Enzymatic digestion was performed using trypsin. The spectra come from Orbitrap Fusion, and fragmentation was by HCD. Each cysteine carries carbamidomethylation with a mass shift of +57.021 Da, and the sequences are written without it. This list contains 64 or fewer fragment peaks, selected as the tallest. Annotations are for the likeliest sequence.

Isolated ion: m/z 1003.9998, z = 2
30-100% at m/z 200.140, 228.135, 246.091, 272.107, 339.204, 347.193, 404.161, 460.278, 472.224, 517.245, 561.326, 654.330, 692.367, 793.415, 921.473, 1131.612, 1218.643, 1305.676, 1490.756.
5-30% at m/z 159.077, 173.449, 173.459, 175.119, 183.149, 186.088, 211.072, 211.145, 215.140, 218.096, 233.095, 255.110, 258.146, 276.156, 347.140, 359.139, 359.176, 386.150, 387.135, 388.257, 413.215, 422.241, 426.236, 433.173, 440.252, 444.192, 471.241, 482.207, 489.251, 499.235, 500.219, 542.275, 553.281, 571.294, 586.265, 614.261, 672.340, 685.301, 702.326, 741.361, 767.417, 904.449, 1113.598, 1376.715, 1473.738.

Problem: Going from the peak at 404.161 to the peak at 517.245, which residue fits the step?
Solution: Here the gap is 113.084, a match for leucine or isoleucine (L/I) with its residue mass of 113.084.

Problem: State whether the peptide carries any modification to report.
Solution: None to report.

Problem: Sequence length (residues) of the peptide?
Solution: The peptide is 19 residues long.

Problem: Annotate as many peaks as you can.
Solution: 276.156 [y2+] | 347.193 [y3+] | 460.278 [y4+] | 561.326 [y5+] | 692.367 [y6+] | 793.415 [y7+] | 921.473 [y8+] | 1131.612 [y10+] | 1218.643 [y11+] | 1305.676 [y12+] | 1376.715 [y13+] | 1490.756 [y14+] | 159.077 [b2+] | 404.161 [b4+] | 517.245 [b5+] | 702.326 [b7+] | 258.146 [y2-H2O+] | 904.449 [y8-NH3+] | 1113.598 [y10-H2O+] | 1473.738 [y14-NH3+] | 272.107 [b3-H2O+] | 386.150 [b4-H2O+] | 387.135 [b4-NH3+] | 499.235 [b5-H2O+] | 500.219 [b5-NH3+] | 614.261 [b6-NH3+] | 685.301 [b7-NH3+] | 489.251 [a5+] | 183.149 [int(PI-CO)] | 186.088 [int(NA)] | 200.140 [int(NI-CO)] | 211.145 [int(PI)] | 215.140 [int(TI)] | 218.096 [int(MN-CO)] | 228.135 [int(NI)] | 233.095 [int(TM)] | 246.091 [int(MN)] | 339.204 [int(PIQ)] | 347.140 [int(TMN)] | 359.176 [int(MNI)] | 413.215 [int(NINA)] | 426.236 [int(SPIQ)] | 440.252 [int(PIQT)] | 571.294 [int(PIQTM)] | 672.340 [int(PIQTMT)]

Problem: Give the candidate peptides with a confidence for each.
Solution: GTMNINASSPIQTMTIAEK (99%)

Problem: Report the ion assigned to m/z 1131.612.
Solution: The ion observed at m/z 1131.612 is y10+. It represents the last 10 residues (PIQTMTIAEK), charge 1+.

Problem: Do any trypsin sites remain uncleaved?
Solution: No missed sites.